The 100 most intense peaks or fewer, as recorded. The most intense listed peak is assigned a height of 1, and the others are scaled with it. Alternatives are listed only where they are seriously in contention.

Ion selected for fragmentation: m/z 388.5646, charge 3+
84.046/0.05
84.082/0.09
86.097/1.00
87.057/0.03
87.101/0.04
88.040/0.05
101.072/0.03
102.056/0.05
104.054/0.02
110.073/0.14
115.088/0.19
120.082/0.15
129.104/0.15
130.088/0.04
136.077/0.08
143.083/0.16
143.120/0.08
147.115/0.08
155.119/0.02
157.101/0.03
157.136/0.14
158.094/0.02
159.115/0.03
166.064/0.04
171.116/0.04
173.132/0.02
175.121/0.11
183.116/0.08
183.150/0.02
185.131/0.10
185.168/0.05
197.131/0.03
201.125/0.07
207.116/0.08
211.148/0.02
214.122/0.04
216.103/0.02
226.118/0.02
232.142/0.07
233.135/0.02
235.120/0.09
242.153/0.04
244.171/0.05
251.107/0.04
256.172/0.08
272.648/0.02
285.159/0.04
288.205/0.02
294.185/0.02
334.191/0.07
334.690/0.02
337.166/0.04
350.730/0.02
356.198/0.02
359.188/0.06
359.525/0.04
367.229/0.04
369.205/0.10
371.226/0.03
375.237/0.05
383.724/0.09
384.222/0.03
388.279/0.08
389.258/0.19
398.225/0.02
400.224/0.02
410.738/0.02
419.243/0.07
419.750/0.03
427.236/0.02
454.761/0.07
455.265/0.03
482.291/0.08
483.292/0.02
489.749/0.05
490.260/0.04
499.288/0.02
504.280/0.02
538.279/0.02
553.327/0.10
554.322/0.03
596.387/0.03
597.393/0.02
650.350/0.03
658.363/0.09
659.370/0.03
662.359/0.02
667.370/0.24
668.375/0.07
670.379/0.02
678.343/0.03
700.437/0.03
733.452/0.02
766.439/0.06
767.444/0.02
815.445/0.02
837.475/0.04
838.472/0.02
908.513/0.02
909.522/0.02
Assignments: 175.121 -> y1, 232.142 -> y2, 369.205 -> y3, 482.291 -> y4, 553.327 -> y5, 667.370 -> y6, 334.191 -> y6++, 766.439 -> y7, 383.724 -> y7++, 837.475 -> y8, 419.243 -> y8++, 908.513 -> y9, 454.761 -> y9++, 143.083 -> b2, 256.172 -> b3, 158.094 -> y1-NH3, 233.135 -> y4-NH3++, 650.350 -> y6-NH3, 115.088 -> a2, 143.120 -> int AV-CO, 157.136 -> int AI-CO, 171.116 -> int AV, 185.131 -> int AI, 214.122 -> int VN, 242.153 -> int AAV, 285.159 -> int AVN, 356.198 -> int AAVN, 86.097 -> imm. L/I, 87.057 -> imm. N, 110.073 -> imm. H, 87.101 -> imm. L/I 13C, 334.690 -> y6++ 13C, 455.265 -> y9++ 13C, 483.292 -> y4 13C, 668.375 -> y6 13C, 767.444 -> y7 13C, 838.472 -> y8 13C, 909.522 -> y9 13C
Top candidate: AAIAAVNALHGR
Match confidence: 99%
PTMs: none; Calculated mass: 1162.6571 Da; Precursor mass error: +12.8 ppm; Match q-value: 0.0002; Measured neutral mass: 1162.672 Da; Specificity: one end was not made by the enzyme; Residues the ladder does not order: none

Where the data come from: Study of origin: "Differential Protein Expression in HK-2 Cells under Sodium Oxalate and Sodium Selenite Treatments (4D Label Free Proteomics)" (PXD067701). Taxon: Homo sapiens. Recorded for this sample: strain: HK-2; material: cells. Proteins were digested with trypsin. Run on Q Exactive, fragmented with HCD.